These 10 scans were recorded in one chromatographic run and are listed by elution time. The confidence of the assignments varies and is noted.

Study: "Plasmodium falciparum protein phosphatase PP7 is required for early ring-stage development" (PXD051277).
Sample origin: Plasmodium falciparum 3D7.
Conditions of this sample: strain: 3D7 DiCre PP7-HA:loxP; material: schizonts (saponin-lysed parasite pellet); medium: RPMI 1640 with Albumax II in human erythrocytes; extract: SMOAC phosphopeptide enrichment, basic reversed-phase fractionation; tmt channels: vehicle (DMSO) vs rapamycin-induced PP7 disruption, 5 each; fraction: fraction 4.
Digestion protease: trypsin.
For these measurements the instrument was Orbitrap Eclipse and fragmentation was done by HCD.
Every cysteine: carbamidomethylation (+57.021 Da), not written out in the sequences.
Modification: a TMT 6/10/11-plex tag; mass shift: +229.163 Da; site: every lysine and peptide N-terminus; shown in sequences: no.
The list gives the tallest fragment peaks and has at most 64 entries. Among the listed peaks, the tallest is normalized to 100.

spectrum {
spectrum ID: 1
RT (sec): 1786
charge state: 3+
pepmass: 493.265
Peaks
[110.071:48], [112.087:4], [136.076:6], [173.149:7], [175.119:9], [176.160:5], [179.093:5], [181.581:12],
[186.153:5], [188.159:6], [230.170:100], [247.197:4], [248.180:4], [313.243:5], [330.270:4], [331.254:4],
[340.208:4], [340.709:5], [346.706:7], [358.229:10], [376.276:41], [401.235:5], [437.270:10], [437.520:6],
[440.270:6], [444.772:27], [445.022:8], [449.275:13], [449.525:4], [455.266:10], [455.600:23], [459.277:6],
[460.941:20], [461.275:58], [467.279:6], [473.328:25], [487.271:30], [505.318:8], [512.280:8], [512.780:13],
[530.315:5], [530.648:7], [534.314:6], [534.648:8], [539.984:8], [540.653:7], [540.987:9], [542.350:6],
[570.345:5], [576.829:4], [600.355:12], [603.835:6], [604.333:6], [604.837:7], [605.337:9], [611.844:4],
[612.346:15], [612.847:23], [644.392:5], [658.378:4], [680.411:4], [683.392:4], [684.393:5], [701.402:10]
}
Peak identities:
376.276 → y_1 +K
473.328 → y_2 +P
358.229 → b_1 +Q
487.271 → b_2 +E
600.355 → b_3 +I
701.402 → b_4 +T
542.350 → y_3-H3PO4
340.208 → y_4-H3PO4 2+
683.392 → b_4-H2O
459.277 → a_2
110.071 → Imm-H
230.170 → tag ion
Candidate peptides:
1. QEITHS[+79.9663]PK: almost certain, 99%
Protein's organism: Plasmodium falciparum

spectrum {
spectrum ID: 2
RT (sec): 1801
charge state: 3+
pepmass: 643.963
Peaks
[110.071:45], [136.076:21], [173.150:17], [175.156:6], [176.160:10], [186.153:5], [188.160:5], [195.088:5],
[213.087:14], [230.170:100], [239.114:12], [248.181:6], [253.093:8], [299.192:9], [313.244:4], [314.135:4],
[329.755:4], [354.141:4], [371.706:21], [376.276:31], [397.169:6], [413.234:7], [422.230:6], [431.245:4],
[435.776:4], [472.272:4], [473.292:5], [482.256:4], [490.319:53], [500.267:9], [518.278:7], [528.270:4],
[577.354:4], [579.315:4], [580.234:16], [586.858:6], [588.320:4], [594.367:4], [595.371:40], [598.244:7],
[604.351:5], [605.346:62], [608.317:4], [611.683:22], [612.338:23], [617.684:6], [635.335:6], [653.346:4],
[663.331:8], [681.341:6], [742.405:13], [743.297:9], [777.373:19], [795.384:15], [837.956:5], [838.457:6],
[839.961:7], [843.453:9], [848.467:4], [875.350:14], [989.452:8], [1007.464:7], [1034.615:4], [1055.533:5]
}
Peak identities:
376.276 → y_1 +K
490.319 → y_2 +N
605.346 → y_3 +D
742.405 → y_4 +H
371.706 → y_4 2+
843.453 → y_5 +T
422.230 → y_5 2+
1055.533 → y_7 +PD
528.270 → y_7 2+
397.169 → b_1 +S[+79.9663]
598.244 → b_3 +NS
875.350 → b_5 +YN
473.292 → y_2-NH3
588.320 → y_3-NH3
413.234 → b_2-H3PO4
500.267 → b_3-H3PO4
580.234 → b_3-H2O
663.331 → b_4-H3PO4
743.297 → b_4-H2O
777.373 → b_5-H3PO4
989.452 → b_7-H3PO4
213.087 → internal PD
239.114 → internal TH
253.093 → internal HD
314.135 → internal PDT
354.141 → internal DTH
110.071 → Imm-H
136.076 → Imm-Y
230.170 → tag ion
Candidate peptides:
1. S[+79.9663]NSYNPDTHDNK: almost certain, 98%
Protein's organism: Plasmodium falciparum

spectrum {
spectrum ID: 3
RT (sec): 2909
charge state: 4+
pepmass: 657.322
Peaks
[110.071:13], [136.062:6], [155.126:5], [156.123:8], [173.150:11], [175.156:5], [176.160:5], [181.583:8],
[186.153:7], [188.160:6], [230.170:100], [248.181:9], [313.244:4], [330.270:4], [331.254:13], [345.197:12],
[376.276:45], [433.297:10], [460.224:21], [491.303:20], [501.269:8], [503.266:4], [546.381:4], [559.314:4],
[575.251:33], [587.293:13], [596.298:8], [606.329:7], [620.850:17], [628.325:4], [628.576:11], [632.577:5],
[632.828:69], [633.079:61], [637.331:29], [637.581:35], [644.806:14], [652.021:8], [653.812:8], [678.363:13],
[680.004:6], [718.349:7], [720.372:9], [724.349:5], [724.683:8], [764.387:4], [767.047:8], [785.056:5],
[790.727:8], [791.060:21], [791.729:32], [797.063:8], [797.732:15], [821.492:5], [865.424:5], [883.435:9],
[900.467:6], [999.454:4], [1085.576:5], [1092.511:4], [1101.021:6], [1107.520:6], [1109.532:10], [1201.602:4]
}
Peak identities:
376.276 → y_1 +K
491.303 → y_2 +D
606.329 → y_3 +D
720.372 → y_4 +N
883.435 → y_5 +Y
620.850 → y_6 2+ +K
678.363 → y_7 2+ +D
764.387 → y_9 2+ +GD
345.197 → b_1 +D
460.224 → b_2 +D
575.251 → b_3 +D
865.424 → y_5-H2O
501.269 → b_5-H3PO4 2+
587.293 → b_7-H3PO4 2+
644.806 → b_8-H3PO4 2+
632.828 → prec-H3PO4 4+
230.170 → tag ion
633.079 → prec-H3PO4 4+ iso1
Candidate peptides:
1. DDDKS[+79.9663]GDDKYNDDK: almost certain, 99%
Protein's organism: Plasmodium falciparum

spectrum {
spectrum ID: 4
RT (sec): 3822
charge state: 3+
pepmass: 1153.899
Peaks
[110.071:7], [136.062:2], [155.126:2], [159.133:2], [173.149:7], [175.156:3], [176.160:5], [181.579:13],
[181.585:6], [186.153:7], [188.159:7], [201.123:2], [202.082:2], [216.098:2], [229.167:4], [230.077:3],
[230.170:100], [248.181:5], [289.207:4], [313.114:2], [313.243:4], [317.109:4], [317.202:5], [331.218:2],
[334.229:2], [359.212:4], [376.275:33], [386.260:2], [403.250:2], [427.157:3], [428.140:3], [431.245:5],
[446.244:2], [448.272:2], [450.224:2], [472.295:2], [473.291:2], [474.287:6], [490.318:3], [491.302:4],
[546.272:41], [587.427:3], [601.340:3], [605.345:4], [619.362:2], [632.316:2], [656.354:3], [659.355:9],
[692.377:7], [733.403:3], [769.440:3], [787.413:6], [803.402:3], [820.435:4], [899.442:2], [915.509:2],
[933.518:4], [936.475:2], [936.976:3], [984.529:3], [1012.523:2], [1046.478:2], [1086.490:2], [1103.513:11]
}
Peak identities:
376.275 → y_1 +K
491.302 → y_2 +D
605.345 → y_3 +N
692.377 → y_4 +S
820.435 → y_5 +Q
933.518 → y_6 +I
803.402 → y_12 2+
317.202 → b_1 +S
431.245 → b_2 +N
546.272 → b_3 +D
659.355 → b_4 +I
787.413 → b_5 +Q
1103.513 → b_8 +SND
473.291 → y_2-H2O
915.509 → y_6-H2O
1086.490 → b_8-NH3
936.475 → b_13-H3PO4 2+
289.207 → a_1
403.250 → a_2
317.109 → internal SND
230.170 → tag ion
936.976 → b_13-H3PO4 2+ iso1
Candidate peptides:
1. SNDIQSNDIKS[+79.9663]NDIQSNDIQSNDK: about even, 55%
2. SNDIQSNDIKSNDIQS[+79.9663]NDIQSNDK: about even, 45%
Positional isomers that this scan does not fully resolve.
Protein's organism: Plasmodium falciparum

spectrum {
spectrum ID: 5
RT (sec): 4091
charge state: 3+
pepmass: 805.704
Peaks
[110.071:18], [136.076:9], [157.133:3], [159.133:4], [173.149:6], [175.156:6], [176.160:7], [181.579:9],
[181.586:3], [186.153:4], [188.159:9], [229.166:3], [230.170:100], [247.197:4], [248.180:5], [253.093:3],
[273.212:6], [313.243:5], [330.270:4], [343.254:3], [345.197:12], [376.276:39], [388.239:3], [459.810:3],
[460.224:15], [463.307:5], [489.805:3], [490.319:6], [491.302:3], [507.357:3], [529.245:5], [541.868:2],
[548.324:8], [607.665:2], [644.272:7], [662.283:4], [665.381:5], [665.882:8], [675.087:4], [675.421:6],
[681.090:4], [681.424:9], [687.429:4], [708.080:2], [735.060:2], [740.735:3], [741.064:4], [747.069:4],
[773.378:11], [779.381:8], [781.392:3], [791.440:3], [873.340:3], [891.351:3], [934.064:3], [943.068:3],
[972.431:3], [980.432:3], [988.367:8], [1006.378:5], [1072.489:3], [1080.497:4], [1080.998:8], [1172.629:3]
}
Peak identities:
376.276 → y_1 +K
491.302 → y_2 +D
548.324 → y_3 +G
345.197 → b_1 +D
460.224 → b_2 +D
662.283 → b_4 +SD
891.351 → b_6 +ND
1006.378 → b_7 +D
529.245 → b_3-H2O
644.272 → b_4-H2O
873.340 → b_6-H2O
988.367 → b_7-H2O
136.076 → Imm-Y
230.170 → tag ion
Candidate peptides:
1. DDSDNDDY[+79.9663]FNKGDK: more likely than not, 80%
2. DDS[+79.9663]DNDDYFNKGDK: less likely, 15%
Positional isomers that this scan does not fully resolve.
Protein's organism: Plasmodium falciparum

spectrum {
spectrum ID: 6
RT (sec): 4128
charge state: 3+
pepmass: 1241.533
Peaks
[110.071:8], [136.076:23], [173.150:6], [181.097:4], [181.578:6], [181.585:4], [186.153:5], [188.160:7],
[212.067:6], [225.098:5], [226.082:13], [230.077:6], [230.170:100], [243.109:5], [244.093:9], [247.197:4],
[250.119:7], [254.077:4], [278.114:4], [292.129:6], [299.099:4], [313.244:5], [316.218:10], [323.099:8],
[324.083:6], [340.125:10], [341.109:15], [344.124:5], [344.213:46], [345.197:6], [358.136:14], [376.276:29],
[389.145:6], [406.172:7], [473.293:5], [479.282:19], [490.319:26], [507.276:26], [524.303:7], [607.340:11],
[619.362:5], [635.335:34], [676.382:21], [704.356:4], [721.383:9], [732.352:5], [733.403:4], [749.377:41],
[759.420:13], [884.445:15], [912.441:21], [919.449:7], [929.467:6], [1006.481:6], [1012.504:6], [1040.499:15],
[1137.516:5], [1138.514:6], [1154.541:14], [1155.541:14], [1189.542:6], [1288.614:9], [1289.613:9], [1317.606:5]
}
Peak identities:
376.276 → y_1 +K
490.319 → y_2 +N
619.362 → y_3 +E
676.382 → y_4 +G
344.213 → b_1 +N
507.276 → b_2 +Y
635.335 → b_3 +Q
749.377 → b_4 +N
912.441 → b_5 +Y
1040.499 → b_6 +Q
1154.541 → b_7 +N
1317.606 → b_8 +Y
473.293 → y_2-NH3
759.420 → y_5-CH4SO
919.449 → y_6-CH4SO
1006.481 → y_7-CH4SO
732.352 → b_4-NH3
1137.516 → b_7-NH3
316.218 → a_1
479.282 → a_2
607.340 → a_3
721.383 → a_4
884.445 → a_5
1012.504 → a_6
1289.613 → a_8
230.077 → internal ND
243.109 → internal QN
244.093 → internal DQ
250.119 → internal NY-CO
278.114 → internal NY
292.129 → internal YQ
358.136 → internal QND
406.172 → internal YQN
136.076 → Imm-Y
230.170 → tag ion
1138.514 → b_7-NH3 iso1
1155.541 → b_7 iso1
Candidate peptides:
1. NYQNYQNYQNDQNDQIVS[+79.9663]NSCM[+15.9949]GENK: about even, 50%
2. NYQNYQNYQNDQNDQIVSNS[+79.9663]CM[+15.9949]GENK: about even, 40%
Positional isomers that this scan does not fully resolve.
Protein's organism: Plasmodium falciparum

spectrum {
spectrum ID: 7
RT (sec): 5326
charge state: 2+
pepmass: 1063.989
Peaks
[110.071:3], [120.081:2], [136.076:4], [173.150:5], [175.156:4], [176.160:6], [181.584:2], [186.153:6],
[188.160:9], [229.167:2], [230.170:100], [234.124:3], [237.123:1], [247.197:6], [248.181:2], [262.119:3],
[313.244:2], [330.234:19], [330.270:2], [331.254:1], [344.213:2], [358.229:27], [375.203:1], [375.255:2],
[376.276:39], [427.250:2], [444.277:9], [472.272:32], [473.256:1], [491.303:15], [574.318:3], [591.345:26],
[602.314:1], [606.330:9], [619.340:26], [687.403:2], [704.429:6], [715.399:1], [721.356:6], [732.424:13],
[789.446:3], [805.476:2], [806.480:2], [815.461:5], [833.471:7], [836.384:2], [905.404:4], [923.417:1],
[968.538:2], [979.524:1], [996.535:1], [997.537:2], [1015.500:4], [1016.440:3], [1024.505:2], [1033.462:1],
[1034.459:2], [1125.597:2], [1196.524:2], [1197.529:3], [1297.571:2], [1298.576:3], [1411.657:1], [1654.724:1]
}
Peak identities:
376.276 → y_1 +K
491.303 → y_2 +D
606.330 → y_3 +D
721.356 → y_4 +D
836.384 → y_5 +D
358.229 → b_1 +Q
472.272 → b_2 +N
619.340 → b_3 +F
732.424 → b_4 +L
833.471 → b_5 +T
996.535 → b_6 +Y
905.404 → y_6-H3PO4
1033.462 → y_7-H3PO4
1196.524 → y_8-H3PO4
1297.571 → y_9-H3PO4
602.314 → b_3-NH3
715.399 → b_4-NH3
815.461 → b_5-H2O
330.234 → a_1
444.277 → a_2
591.345 → a_3
704.429 → a_4
805.476 → a_5
968.538 → a_6
234.124 → internal NF-CO
262.119 → internal NF
375.203 → internal NFL
120.081 → Imm-F
136.076 → Imm-Y
230.170 → tag ion
1197.529 → y_8-H3PO4 iso1
Candidate peptides:
1. QNFLTYQS[+79.9663]DDDDK: almost certain, 98%
Protein's organism: Plasmodium falciparum

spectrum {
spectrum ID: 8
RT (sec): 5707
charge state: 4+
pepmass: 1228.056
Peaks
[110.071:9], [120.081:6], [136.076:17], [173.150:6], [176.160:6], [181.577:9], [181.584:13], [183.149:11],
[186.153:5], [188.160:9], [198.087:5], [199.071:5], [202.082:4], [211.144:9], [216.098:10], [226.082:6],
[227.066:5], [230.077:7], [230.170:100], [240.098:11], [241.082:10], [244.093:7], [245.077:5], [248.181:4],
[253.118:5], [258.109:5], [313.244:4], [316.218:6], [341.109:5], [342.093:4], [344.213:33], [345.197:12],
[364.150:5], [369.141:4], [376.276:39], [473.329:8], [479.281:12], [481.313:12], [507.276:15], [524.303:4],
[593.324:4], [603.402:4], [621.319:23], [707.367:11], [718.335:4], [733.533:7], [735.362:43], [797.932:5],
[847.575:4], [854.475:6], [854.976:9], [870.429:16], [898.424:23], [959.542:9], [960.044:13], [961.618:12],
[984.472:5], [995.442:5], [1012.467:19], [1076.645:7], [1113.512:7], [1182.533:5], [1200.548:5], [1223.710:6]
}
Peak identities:
376.276 → y_1 +K
733.533 → y_2 +K
847.575 → y_3 +N
961.618 → y_4 +N
481.313 → y_4 2+
1076.645 → y_5 +D
1223.710 → y_6 +F
344.213 → b_1 +N
507.276 → b_2 +Y
621.319 → b_3 +N
735.362 → b_4 +N
898.424 → b_5 +Y
1012.467 → b_6 +N
1113.512 → b_7 +T
1200.548 → b_8 +S
797.932 → y_10-H3PO4 2+
854.475 → y_11-H3PO4 2+
959.542 → y_13-H3PO4 2+
718.335 → b_4-NH3
995.442 → b_6-NH3
1182.533 → b_8-H2O
316.218 → a_1
479.281 → a_2
593.324 → a_3
707.367 → a_4
870.429 → a_5
984.472 → a_6
183.149 → internal PL-CO
198.087 → internal NT-H2O
202.082 → internal NS
211.144 → internal PL
216.098 → internal NT
226.082 → internal NE-H2O
227.066 → internal ED-H2O
230.077 → internal DN
240.098 → internal QE-H2O
244.093 → internal NE
245.077 → internal ED
258.109 → internal QE
120.081 → Imm-F
136.076 → Imm-Y
230.170 → tag ion
854.976 → y_11-H3PO4 2+ iso1
960.044 → y_13-H3PO4 2+ iso1
Candidate peptides:
1. NYNNYNTSQQEEDDNSFNENDEPLIS[+79.9663]SSQFDNNKK: about even, 45%
2. NYNNYNTSQQEEDDNSFNENDEPLISS[+79.9663]SQFDNNKK: less likely, 35%
3. NYNNYNTSQQEEDDNSFNENDEPLISSS[+79.9663]QFDNNKK: less likely, 20%
Positional isomers that this scan does not fully resolve.
Protein's organism: Plasmodium falciparum

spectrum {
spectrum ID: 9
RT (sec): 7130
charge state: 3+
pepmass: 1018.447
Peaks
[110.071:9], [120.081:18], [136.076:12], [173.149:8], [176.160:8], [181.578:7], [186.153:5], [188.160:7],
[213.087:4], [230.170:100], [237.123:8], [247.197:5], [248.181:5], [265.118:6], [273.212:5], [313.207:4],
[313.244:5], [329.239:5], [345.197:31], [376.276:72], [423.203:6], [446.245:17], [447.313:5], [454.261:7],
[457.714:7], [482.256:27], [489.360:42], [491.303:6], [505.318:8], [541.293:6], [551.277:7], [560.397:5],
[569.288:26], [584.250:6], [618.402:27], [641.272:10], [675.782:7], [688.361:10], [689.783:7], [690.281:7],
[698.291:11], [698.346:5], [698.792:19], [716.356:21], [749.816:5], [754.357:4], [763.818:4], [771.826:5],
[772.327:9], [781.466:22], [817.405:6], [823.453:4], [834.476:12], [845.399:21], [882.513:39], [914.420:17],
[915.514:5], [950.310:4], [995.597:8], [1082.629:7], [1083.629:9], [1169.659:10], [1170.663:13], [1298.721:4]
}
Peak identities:
376.276 → y_1 +K
489.360 → y_2 +L
618.402 → y_3 +E
781.466 → y_4 +Y
882.513 → y_5 +T
995.597 → y_6 +I
1082.629 → y_7 +S
1169.659 → y_8 +S
345.197 → b_1 +D
482.256 → b_2 +H
569.288 → b_3 +S
716.356 → b_4 +F
845.399 → b_5 +E
423.203 → b_5 2+
551.277 → b_3-H2O
698.346 → b_4-H2O
914.420 → b_6-H3PO4
457.714 → b_6-H3PO4 2+
454.261 → a_2
541.293 → a_3
688.361 → a_4
817.405 → a_5
237.123 → internal TY-CO
265.118 → internal TY
110.071 → Imm-H
120.081 → Imm-F
136.076 → Imm-Y
230.170 → tag ion
1083.629 → y_7 iso1
1170.663 → y_8 iso1
Candidate peptides:
1. DHSFES[+79.9663]SS[+79.9663]DNNFQSSITYELK: about even, 55%
2. DHSFES[+79.9663]S[+79.9663]SDNNFQSSITYELK: less likely, 35%
Positional isomers that this scan does not fully resolve.
Protein's organism: Plasmodium falciparum

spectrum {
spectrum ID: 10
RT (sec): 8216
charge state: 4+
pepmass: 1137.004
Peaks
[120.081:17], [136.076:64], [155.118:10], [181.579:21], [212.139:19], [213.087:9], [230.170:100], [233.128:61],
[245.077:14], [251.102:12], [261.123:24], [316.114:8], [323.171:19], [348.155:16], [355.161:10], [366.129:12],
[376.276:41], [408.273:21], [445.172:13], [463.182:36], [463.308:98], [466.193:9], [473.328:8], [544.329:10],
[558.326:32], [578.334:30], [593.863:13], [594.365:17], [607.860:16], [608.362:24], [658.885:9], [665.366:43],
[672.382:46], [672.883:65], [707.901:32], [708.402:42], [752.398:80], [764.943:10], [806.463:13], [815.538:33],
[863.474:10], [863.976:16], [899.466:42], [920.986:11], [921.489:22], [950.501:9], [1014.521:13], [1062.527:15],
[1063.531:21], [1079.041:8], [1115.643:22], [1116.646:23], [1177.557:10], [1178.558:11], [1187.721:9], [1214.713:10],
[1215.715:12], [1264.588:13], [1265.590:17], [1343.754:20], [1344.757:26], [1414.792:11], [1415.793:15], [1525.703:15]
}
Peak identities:
376.276 → y_1 +K
463.308 → y_2 +S
578.334 → y_3 +D
665.366 → y_4 +S
752.398 → y_5 +S
899.466 → y_6 +F
1062.527 → y_7 +Y
1177.557 → y_8 +D
1264.588 → y_9 +S
815.538 → b_3 +LKD
408.273 → b_3 2+
1115.643 → b_6 +EGN
558.326 → b_6 2+
1214.713 → b_7 +V
607.860 → b_7 2+
1343.754 → b_8 +E
672.382 → b_8 2+
1414.792 → b_9 +A
707.901 → b_9 2+
863.474 → b_12-H3PO4 2+
920.986 → b_13-H3PO4 2+
213.087 → internal DP
233.128 → internal PY-CO
245.077 → internal DE
251.102 → internal YS
261.123 → internal PY
316.114 → internal GEE
348.155 → internal PYS
366.129 → internal YSD
463.182 → internal DPYS
120.081 → Imm-F
136.076 → Imm-Y
230.170 → tag ion
608.362 → b_7 2+ iso1
672.883 → b_8 2+ iso1
708.402 → b_9 2+ iso1
863.976 → b_12-H3PO4 2+ iso1
921.489 → b_13-H3PO4 2+ iso1
1116.646 → b_6 iso1
1178.558 → y_8 iso1
1215.715 → b_7 iso1
1265.590 → y_9 iso1
1344.757 → b_8 iso1
1415.793 → b_9 iso1
Candidate peptides:
1. LKDEGNVEALT[+79.9663]DDGEEGS[+79.9663]IDEADPYSDYFSSDSK: about even, 55%
2. LKDEGNVEALT[+79.9663]DDGEEGSIDEADPY[+79.9663]SDYFSSDSK: less likely, 30%
Positional isomers that this scan does not fully resolve.
Protein's organism: Plasmodium falciparum